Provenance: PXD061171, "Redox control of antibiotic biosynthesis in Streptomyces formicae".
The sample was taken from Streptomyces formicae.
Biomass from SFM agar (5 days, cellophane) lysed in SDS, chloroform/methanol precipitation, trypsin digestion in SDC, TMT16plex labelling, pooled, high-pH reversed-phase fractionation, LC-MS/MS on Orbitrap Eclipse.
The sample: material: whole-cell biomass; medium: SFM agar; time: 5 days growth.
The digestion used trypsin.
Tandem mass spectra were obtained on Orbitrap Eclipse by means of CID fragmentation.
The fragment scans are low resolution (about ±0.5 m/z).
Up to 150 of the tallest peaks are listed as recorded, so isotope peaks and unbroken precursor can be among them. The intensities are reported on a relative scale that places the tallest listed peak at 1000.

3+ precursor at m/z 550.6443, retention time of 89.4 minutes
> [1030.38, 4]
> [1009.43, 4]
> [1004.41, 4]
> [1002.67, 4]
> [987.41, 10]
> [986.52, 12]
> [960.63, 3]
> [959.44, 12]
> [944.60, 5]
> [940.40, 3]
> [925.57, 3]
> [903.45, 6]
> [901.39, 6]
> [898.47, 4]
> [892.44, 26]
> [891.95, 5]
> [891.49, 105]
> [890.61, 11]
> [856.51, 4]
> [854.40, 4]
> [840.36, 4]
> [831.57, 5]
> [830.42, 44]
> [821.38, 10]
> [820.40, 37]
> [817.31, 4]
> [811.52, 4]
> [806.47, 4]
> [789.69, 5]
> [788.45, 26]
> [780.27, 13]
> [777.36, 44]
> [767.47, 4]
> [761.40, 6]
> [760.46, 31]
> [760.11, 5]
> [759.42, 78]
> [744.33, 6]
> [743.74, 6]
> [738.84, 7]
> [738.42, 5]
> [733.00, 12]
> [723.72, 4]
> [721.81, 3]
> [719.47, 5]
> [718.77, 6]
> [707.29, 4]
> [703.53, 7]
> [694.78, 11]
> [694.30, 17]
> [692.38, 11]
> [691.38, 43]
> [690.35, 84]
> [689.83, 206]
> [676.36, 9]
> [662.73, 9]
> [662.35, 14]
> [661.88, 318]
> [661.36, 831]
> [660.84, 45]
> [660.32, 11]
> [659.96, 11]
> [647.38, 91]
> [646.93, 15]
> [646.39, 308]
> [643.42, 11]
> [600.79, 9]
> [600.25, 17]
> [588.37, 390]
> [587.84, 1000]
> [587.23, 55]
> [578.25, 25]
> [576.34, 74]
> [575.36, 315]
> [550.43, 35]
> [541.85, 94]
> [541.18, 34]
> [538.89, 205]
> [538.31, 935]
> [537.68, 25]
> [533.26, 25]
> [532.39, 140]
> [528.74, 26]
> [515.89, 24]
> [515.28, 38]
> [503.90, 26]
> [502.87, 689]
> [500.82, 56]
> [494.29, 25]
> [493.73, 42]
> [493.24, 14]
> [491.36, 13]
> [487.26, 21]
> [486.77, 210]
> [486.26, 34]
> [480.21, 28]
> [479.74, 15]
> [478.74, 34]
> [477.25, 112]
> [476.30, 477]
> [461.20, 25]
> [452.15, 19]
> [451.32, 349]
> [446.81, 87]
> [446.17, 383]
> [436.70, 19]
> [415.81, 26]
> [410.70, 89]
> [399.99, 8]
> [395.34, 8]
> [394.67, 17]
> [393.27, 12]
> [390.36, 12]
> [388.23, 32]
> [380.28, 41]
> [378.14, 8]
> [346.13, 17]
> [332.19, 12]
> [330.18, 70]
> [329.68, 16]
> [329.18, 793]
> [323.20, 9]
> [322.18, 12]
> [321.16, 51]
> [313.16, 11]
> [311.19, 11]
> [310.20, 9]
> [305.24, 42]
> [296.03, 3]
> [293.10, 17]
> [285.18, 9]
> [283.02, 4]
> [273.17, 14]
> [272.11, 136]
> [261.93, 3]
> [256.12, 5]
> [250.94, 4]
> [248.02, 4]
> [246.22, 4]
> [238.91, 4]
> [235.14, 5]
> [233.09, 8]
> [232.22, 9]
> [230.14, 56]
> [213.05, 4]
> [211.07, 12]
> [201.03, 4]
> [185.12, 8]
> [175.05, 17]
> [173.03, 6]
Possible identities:
1) (tmtpro)-ASDIEALAVFGPR - 99%
Modifications: a TMTpro tag on the N-terminus
Elemental formula: C68[13C]7H121N17[15N]2O22
Calculated mass: 1648.9109 Da
Precursor mass error: +0.1 ppm
Matched intensity: 65%
Backbone bonds with an ion: 9 of 12
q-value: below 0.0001
Protein match: Metallophosphoesterase (KY5_3643, A0A291QAE4)
Species: Streptomyces formicae
Assignments: y2 at 272.11, y3 at 329.18, y7^2 at 380.28, b5^2 at 410.70, y8^2 at 415.81, b6^2 at 446.17, y4 at 476.30, y4 M+1 at 477.25, y9^2 at 480.21, b7^2 at 502.87, b8^2 at 538.31, y5 at 575.36, y5 M+1 at 576.34, b3 at 578.25, b9^2 at 587.84, y6 at 646.39, b10^2 at 661.36, b11^2 at 689.83, y7 at 759.42, b5 at 820.40, b5 M+1 at 821.38, y8 at 830.42, y8 M+1 at 831.57, b6 at 891.49